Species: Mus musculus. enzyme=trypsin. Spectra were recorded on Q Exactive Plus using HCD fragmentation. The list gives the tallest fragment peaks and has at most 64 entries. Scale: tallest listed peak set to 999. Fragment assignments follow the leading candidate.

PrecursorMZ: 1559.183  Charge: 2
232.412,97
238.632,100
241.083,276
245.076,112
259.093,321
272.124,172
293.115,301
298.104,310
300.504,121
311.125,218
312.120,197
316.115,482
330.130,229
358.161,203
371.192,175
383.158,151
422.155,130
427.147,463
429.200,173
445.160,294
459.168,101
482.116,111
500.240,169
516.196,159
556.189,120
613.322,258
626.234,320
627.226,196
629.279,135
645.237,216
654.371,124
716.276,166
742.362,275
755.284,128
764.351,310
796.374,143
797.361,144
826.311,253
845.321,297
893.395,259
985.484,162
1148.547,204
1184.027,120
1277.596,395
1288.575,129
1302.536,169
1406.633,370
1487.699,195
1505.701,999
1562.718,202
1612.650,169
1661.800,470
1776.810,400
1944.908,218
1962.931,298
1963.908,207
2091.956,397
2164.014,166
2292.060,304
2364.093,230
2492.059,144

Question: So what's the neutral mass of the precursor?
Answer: M = (m/z − 1.00728) × 2 = 3116.351 Da.

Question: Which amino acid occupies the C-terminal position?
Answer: Y = tyrosine.

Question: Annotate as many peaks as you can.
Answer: 241.083: int EE-H2O, 245.076: b2, 259.093: int EE, 272.124: int GVD, 293.115: y2-H2O, 298.104: int EEG-H2O, 311.125: y2, 312.120: int EAE-H2O, 316.115: int EEG, 330.130: int EAE, 358.161: b3, 371.192: int DLAA, 422.155: y3-H2O, 429.200: b4, 445.160: int EEGE, 500.240: b5, 613.322: b6, 626.234: y5, 742.362: b7, 755.284: y6, 826.311: y7, 985.484: b9, 1148.547: b10, 1277.596: b11, 1406.633: b12, 1487.699: b13-H2O, 1505.701: b13, 1562.718: b14, 1612.650: y15, 1661.800: b15, 1776.810: b16, 1944.908: b18-H2O, 1962.931: b18, 2091.956: b19, 2292.060: b21

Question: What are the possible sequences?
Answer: EDLAALEKDYEEVGVDSVEAEAEEGEEY
Assignment confidence: 0.95

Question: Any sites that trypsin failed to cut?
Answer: 1 found, after K8.